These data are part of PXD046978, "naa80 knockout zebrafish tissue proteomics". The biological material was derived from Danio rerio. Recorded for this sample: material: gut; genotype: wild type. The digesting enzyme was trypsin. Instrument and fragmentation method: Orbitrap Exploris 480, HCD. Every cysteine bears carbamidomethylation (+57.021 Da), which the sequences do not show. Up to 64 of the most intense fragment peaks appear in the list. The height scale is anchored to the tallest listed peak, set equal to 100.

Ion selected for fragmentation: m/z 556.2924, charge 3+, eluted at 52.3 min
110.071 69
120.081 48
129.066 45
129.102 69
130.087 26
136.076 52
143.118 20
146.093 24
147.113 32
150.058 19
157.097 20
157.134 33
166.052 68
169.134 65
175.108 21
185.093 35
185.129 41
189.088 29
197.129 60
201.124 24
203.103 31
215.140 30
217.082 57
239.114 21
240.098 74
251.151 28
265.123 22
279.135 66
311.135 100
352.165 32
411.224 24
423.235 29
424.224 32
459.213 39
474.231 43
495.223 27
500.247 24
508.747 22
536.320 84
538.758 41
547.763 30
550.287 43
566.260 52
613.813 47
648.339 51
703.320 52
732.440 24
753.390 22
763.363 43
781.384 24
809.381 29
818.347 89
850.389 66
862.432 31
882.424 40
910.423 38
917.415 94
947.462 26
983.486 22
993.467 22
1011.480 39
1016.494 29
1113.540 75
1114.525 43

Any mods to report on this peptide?
No modifications to list.

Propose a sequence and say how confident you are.
QQALLPVVDHATCSK
Confidence: secure

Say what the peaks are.
- 110.07: imm H
- 129.10: y1-H2O
- 130.09: y1-NH3
- 147.11: y1
- 157.13: int AL-CO
- 169.13: int PV-CO
- 185.13: int AL
- 197.13: int PV
- 239.11: b2-H2O
- 240.10: b2-NH3
- 311.14: b3-NH3
- 352.17: y6++
- 411.22: int PVVD
- 423.24: b4-H2O
- 424.22: b4-NH3
- 459.21: y8++
- 495.22: y4
- 508.75: y9++
- 536.32: b5-H2O
- 550.29: p-H2O+++
- 566.26: y5
- 613.81: y11++
- 703.32: y6
- 732.44: b7-H2O
- 818.35: y7
- 917.42: y8
- 1016.49: y9
- 1113.54: y10

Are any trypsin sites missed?
None.